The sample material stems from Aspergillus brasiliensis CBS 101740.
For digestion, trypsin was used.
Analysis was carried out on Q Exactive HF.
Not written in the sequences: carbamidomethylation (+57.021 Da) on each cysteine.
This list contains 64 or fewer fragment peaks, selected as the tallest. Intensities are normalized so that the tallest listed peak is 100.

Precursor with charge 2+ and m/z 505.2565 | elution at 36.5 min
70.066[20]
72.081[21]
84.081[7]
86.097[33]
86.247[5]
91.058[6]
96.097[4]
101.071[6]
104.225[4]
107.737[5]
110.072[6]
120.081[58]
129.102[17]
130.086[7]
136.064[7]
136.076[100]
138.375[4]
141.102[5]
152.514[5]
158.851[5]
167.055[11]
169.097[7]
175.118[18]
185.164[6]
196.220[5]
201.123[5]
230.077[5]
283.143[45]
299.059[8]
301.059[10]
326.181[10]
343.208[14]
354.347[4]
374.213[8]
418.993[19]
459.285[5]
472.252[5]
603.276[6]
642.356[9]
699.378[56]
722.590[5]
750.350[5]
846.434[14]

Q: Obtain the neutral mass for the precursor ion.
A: 1008.498 Da, found by subtracting 1.00728 from the m/z and multiplying the difference by 2.

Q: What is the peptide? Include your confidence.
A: YFGGIEPAR (prob. 99%)

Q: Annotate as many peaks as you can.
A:
| m/z | ion |
|---|---|
| 175.118 | y1 |
| 343.208 | y3 |
| 472.252 | y4 |
| 642.356 | y6 |
| 699.378 | y7 |
| 326.181 | y3-NH3 |
| 283.143 | a2 |
| 141.102 | internal PA-CO |
| 169.097 | internal PA |
| 70.066 | P immonium |
| 86.097 | L/I immonium |
| 120.081 | F immonium |
| 136.076 | Y immonium |

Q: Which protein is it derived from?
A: IMP-specific 5'-nucleotidase 1 (ASPBRDRAFT_210144, A0A1L9U987), residues 360 to 368.

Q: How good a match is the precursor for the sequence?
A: The error is -4.4 ppm, given a calculated m/z of 505.2587.

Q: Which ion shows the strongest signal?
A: The peak at m/z 136.076 is the ion Y immonium, which here means the immonium ion of tyrosine.

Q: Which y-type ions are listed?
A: y1, y3, y4, y6 and y7.